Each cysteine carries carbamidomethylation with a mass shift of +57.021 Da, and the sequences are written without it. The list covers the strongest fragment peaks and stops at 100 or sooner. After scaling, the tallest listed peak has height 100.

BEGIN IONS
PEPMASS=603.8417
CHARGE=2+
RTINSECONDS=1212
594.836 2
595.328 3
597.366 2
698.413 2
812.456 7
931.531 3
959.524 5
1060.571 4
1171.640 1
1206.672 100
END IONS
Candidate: LRDVITNFTK (confidence 99%)
Molecular formula: C54H91N15O16
Calculated mass: 1205.6768 Da
Share of listed intensity explained: 99%
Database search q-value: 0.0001
From protein: ATP synthase subunit alpha (PDIGIT_LOCUS2153, A0A9W4U388)
Residues: 541-550
Measured neutral mass: 1205.669 Da
Peak assignments: parent-H2O^2 at 594.836; parent-NH3^2 at 595.328; b5 at 597.366; b6 at 698.413; b7 at 812.456; a8 at 931.531; b8 at 959.524; b9 at 1060.571; parent at 1206.672

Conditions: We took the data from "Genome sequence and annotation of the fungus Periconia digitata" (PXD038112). Sample from Periconia digitata. Experimental condition: strain: Y3 (CNCM I-4278); material: mycelium. The proteins had been digested by trypsin. The experiment used timsTOF Pro as its mass spectrometer.